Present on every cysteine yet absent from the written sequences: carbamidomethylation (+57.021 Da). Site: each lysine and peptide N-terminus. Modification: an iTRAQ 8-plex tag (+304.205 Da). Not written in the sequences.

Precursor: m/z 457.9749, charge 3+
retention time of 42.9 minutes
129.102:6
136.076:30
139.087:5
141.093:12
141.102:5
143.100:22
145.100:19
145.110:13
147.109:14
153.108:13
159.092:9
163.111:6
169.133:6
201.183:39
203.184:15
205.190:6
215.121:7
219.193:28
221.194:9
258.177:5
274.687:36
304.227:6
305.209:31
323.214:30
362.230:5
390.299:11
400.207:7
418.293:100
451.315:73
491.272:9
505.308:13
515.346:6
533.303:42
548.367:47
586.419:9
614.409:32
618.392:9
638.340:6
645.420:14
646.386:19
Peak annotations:
274.687	y2^2
305.209	whole tag
323.214	y3^2
390.299	a1
418.293	b1
451.315	y1
515.346	b2
548.367	y2
586.419	a3
614.409	b3
645.420	y3
Candidates, best first:
  LPVLPPK - very high
Molecular formula: C52[13C]14H114N14[15N]2O14
Calculated monoisotopic mass: 1370.9111 Da
Precursor error: -6.0 ppm
Intensity explained: 50%
Cleavages seen: 6 of 6
Source protein: Mimecan (OGN, P20774)
Residues: 182-188

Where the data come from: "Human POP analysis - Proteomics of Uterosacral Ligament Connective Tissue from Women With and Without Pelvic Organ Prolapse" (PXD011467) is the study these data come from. The sample was prepared from Homo sapiens. Conditions of this sample: material: uterosacral ligament connective tissue. Proteins were subjected to digestion with trypsin. Run on Q Exactive.